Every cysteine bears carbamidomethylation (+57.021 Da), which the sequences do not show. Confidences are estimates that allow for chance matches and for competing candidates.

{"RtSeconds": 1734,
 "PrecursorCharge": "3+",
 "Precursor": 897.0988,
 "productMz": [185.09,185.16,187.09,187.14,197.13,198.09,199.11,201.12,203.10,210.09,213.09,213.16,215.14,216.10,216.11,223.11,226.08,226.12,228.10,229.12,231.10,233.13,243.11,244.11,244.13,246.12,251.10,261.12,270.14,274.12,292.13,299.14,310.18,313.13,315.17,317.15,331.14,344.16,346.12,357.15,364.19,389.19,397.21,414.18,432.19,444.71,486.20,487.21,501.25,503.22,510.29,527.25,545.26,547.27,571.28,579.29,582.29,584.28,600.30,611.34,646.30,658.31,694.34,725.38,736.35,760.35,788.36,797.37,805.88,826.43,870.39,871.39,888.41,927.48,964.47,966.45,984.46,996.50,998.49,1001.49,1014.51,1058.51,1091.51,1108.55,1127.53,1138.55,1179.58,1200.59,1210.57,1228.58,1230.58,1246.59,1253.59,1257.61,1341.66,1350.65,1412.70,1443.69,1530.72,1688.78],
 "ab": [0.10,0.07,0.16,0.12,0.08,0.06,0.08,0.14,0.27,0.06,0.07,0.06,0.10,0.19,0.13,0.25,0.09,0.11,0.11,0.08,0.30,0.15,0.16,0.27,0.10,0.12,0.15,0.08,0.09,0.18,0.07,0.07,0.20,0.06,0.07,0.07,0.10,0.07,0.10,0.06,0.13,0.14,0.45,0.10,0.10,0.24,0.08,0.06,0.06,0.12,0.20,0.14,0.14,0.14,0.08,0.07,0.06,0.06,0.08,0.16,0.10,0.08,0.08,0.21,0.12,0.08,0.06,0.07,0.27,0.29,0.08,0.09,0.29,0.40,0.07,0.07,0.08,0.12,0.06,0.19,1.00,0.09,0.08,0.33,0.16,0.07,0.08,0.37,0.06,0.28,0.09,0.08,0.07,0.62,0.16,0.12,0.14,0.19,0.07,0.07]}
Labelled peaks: TL-CO internal (187.14), TL-H2O internal (197.13), TN-H2O internal (198.09), y3++ (199.11), LS internal (201.12), a2 (203.10), b2-H2O (213.09), TL internal (215.14), TN internal (216.10), WG-CO internal (216.11), SY-CO internal (223.11), b2 (231.10), NQ internal (243.11), WG internal (244.11), DK internal (244.13), SW-CO internal (246.12), SY internal (251.10), SW internal (274.12), TTN-H2O internal (299.14), y2 (310.18), SWG-H2O internal (313.13), DKA internal (315.17), TTN internal (317.15), SWG internal (331.14), TNQ internal (344.16), b3 (346.12), LSY internal (364.19), y3 (397.21), GTSW internal (432.19), b8++ (444.71), b9++ (501.25), y4 (510.29), b5-H2O (527.25), b5 (545.26), b11-H2O++ (571.28), y5 (611.34), b6 (646.30), y6 (725.38), b14-H2O++ (736.35), b7 (760.35), y7 (826.43), b8-H2O (870.39), b8 (888.41), y8 (927.48), b9-NH3 (984.46), y9-H2O (996.50), b9 (1001.49), y9 (1014.51), b10 (1058.51), y10 (1200.59), b12-H2O (1228.58), b12 (1246.59), y11 (1257.61), y12 (1443.69), y13 (1530.72), y15 (1688.78)
Peptide: TEDKATNQIGTSWGWSTTNTLSYK - very strong
Modifications: none
Share of listed intensity explained: 69%
Bonds covered: 20 of 23
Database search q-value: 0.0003
Precursor neutral mass: 2688.275 Da
Order taken from the database: T1-E2, K4-A5, Y23-K24

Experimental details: Proteolytic enzyme: trypsin. Acquired on Q Exactive with HCD.